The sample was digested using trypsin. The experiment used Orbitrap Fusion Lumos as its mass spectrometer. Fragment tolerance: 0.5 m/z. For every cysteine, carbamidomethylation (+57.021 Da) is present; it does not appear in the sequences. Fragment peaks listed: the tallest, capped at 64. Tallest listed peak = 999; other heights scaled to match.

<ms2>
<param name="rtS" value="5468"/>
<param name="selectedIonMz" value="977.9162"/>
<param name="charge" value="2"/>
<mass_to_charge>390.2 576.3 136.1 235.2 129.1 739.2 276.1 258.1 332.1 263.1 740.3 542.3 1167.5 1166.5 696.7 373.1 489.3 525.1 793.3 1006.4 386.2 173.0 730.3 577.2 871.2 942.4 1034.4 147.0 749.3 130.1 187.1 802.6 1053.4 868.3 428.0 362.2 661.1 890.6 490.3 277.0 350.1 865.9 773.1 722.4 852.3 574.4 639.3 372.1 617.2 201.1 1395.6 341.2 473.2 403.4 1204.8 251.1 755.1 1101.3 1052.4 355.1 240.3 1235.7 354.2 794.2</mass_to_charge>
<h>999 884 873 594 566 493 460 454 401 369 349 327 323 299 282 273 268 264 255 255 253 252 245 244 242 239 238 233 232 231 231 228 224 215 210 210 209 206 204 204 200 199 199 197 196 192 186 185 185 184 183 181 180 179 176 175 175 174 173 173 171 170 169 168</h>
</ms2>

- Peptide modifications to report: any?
  Yes, it carries phosphorylation on S8.

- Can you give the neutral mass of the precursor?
  1953.818 Da, the result of (m/z minus 1.00728) times 2.

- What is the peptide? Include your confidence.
  VYSLNNNS[Phospho]DEYSVNEK
Assignment confidence: probable, 85%
Runners-up: VYS[Phospho]LNNNSDEYSVNEK (outside chance, 15%)
Localization is not certain.

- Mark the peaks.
  147.0 → y1
276.1 → y2
390.2 → y3
489.3 → y4
576.3 → y5
739.2 → y6
868.3 → y7
263.1 → b2
350.1 → b3
129.1 → y1-18
258.1 → y2-18
372.1 → y3-18
373.1 → y3-17
722.4 → y6-17
1052.4 → y9-98
1166.5 → y10-98
332.1 → b3-18
235.2 → a2
136.1 → imm(Y)

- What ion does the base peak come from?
  The signal at m/z 390.2 corresponds to y3, namely the last 3 residues (NEK), charge 1+.

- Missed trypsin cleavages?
  None.